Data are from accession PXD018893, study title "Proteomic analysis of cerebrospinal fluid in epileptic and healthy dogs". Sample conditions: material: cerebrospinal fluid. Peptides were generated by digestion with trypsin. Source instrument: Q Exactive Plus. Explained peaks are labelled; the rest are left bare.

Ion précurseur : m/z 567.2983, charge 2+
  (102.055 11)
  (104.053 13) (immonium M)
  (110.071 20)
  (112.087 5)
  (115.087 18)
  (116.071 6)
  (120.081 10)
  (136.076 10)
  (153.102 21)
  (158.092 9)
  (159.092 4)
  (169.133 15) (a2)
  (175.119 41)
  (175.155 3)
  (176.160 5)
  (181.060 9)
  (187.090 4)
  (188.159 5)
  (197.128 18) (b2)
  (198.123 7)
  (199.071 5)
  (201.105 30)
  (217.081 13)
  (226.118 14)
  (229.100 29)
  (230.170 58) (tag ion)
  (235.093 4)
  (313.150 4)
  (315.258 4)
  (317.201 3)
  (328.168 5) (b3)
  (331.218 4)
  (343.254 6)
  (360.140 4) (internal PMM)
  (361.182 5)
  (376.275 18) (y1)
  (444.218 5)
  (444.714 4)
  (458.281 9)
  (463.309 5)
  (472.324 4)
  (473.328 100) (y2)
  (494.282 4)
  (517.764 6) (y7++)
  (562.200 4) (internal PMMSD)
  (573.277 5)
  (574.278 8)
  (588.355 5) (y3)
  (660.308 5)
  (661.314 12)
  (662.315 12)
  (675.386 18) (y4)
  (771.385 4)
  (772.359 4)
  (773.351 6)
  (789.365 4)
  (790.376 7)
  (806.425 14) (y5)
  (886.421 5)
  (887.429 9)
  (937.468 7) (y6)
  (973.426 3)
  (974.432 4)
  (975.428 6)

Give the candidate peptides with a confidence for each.
VPMMSDPK[TMT6plex] (99%)

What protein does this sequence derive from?
Serpin family F member 1 (SERPINF1, A0A8C0PWC9), residues 241 to 248.